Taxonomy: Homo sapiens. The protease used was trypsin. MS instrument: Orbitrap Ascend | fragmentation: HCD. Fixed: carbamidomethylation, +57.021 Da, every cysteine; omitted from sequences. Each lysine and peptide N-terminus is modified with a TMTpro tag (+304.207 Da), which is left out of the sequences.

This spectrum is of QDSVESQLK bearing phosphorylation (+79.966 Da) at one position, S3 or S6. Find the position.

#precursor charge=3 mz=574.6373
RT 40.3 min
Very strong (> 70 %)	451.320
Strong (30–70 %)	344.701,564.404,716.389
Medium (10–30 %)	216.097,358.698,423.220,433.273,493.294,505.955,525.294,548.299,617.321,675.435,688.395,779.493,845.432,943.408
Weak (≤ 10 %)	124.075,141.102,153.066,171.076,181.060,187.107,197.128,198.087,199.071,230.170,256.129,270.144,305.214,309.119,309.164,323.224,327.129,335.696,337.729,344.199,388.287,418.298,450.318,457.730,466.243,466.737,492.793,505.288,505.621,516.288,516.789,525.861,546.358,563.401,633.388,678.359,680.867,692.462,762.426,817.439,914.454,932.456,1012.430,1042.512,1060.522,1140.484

QDS(+79.97)VESQLK, with S3 as the site. S3 fits y4 at 779.493 and b5 at 943.408; the alternative, S6, fails to.

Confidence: confident
Peak identities:
int(SQ-H2O) 198.087
int(SQ) 216.097
cleaved tag 305.214
b1 433.273
y1 451.320
b2 548.299
y2 564.404
b3-H3PO4 617.321
y3-NH3 675.435
y3 692.462
b4-H3PO4 716.389
y4 779.493
b5-H3PO4 845.432
b6-H3PO4 932.456
b5 943.408
b6-H2O 1012.430
b7-H3PO4 1060.522
b7-H2O 1140.484